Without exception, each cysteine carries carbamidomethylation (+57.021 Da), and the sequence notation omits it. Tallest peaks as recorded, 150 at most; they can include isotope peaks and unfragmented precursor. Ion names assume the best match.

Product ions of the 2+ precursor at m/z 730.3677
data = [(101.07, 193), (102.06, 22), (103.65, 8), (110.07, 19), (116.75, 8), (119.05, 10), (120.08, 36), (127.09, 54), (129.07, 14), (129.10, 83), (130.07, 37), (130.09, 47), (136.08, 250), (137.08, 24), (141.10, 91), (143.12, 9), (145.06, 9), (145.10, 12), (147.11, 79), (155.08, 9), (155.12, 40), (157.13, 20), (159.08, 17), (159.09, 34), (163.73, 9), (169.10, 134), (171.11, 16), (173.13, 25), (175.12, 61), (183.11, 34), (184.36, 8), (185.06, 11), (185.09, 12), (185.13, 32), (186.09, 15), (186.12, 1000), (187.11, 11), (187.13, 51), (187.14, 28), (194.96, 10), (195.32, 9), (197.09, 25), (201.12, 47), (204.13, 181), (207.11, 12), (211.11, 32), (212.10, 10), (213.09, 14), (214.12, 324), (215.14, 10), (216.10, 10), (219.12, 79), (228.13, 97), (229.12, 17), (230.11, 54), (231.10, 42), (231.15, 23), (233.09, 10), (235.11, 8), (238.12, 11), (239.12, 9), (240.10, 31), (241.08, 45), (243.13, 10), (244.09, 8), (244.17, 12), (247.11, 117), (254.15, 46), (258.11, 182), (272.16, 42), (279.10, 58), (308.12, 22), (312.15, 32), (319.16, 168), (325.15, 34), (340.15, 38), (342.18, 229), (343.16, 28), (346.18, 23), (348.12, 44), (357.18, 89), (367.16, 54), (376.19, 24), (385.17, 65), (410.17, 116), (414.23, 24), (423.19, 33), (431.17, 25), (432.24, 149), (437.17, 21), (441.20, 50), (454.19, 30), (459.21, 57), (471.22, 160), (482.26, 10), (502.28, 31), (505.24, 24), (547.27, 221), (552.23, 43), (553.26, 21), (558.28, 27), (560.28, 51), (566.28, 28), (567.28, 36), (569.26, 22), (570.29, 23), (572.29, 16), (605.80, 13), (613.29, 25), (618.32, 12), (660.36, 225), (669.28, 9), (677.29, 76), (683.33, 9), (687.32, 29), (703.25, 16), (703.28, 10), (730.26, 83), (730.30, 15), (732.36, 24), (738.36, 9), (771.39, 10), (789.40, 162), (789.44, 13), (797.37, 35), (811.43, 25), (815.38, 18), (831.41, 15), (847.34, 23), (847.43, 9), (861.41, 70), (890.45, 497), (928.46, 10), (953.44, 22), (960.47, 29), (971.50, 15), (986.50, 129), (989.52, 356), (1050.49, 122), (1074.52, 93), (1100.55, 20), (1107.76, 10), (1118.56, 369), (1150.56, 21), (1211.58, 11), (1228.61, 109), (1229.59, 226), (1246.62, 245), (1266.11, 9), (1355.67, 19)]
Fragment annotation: y(1) at 147.11, y(2) at 204.13, y(3) at 319.16, y(4) at 432.24, y(5) at 547.27, y(6) at 660.36, y(7) at 789.40, y(8) at 890.45, y(9) at 989.52, y(10) at 1118.56, y(11) at 1246.62, b(2) at 214.12, b(3) at 342.18, b(4) at 471.22, b(5) at 570.29, y(1)-H2O at 129.10, y(1)-NH3 at 130.09, y(2)-NH3 at 187.11, y(4)-H2O at 414.23, y(7)-H2O at 771.39, y(9)-H2O at 971.50, y(10)-H2O at 1100.55, y(11)-H2O at 1228.61, y(11)-NH3 at 1229.59, b(2)-NH3 at 197.09, b(3)-NH3 at 325.15, b(4)-NH3 at 454.19, b(5)-NH3 at 553.26, a(2) at 186.12, int(VT-CO) at 173.13, int(VT-H2O) at 183.11, int(VT) at 201.12, int(EV-H2O) at 211.11, int(TE-H2O) at 213.09, int(EL-CO) at 215.14, int(VQ) at 228.13, int(EV) at 229.12, int(QE-CO) at 230.11, int(TE) at 231.10, int(QE-H2O) at 240.10, int(EL) at 243.13, int(QE) at 258.11, int(VQE) at 357.18, int(EVTE) at 459.21, immonium Q at 101.07, immonium E at 102.06, a(2) 13C at 187.13
Possible identities:
  NVQEVTELDIDGK | 99%
Theoretical neutral mass: 1458.7202 Da
Matched intensity: 64%

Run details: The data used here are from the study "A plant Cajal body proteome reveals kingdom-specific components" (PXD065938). Taxon: Nicotiana benthamiana. Recorded for this sample: material: leaf; extract: streptavidin-enriched biotinylated proteins; treatment: biotin labelling; method: Q Exactive HF, top7; pooled peak list. The protease here was trypsin. Note that fragments of known charge are reported as if singly charged.